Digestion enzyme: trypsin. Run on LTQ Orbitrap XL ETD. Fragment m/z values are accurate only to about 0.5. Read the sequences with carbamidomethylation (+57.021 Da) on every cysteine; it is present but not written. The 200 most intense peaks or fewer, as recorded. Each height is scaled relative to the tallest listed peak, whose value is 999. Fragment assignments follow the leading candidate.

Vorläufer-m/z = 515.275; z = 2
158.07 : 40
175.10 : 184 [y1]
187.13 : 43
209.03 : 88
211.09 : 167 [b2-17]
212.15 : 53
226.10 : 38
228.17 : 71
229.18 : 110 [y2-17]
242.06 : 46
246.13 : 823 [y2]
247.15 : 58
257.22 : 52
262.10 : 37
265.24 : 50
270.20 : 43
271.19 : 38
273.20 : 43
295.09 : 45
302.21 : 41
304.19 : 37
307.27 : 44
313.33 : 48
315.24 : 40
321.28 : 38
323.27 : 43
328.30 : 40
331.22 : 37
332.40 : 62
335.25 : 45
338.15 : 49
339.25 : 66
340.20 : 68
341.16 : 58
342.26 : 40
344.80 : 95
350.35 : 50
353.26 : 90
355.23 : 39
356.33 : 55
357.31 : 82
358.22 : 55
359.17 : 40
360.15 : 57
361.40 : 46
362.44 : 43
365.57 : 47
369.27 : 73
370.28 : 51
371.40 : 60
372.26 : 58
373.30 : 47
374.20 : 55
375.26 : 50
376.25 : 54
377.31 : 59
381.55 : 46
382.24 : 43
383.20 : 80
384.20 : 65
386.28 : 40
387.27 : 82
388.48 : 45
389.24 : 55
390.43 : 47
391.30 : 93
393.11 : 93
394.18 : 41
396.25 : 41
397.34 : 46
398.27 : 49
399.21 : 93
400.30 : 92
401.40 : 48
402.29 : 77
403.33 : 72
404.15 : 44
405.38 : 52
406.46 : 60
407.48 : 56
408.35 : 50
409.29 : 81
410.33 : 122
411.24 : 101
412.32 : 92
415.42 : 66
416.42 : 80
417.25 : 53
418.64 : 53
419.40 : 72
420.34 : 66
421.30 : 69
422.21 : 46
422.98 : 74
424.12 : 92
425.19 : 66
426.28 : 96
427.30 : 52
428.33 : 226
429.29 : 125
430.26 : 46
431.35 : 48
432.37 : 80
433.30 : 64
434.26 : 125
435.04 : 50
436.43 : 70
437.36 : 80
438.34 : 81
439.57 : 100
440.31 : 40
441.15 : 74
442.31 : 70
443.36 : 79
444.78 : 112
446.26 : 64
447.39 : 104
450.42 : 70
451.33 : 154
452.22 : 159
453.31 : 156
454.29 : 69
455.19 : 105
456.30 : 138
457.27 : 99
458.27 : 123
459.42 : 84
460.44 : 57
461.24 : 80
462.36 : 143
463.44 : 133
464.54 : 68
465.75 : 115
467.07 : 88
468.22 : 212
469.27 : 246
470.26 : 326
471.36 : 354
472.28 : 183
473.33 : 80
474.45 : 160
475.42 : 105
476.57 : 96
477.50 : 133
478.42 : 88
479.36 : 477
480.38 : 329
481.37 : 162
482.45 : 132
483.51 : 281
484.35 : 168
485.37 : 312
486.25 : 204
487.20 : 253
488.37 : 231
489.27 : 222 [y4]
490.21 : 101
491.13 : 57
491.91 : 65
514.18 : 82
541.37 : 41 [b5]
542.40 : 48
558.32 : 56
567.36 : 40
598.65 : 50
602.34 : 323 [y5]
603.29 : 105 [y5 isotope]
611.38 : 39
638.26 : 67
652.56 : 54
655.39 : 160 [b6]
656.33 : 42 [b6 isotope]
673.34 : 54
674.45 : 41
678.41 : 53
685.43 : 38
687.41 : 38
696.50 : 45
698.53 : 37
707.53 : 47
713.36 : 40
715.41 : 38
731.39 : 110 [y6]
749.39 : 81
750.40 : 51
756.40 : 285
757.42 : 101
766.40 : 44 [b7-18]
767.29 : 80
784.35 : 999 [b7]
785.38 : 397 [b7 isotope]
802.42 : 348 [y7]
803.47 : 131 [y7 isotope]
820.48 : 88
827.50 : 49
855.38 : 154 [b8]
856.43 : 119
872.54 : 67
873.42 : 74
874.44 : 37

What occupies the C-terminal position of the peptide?
Arginine [R].

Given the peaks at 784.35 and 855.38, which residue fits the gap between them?
The spacing of 71.03 matches alanine (A), whose residue mass is 71.04.

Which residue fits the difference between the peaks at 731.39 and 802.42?
Gap 71.03: alanine (A), residue mass 71.04.

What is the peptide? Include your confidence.
ARAELNEAR
Confidence in the match: 0.99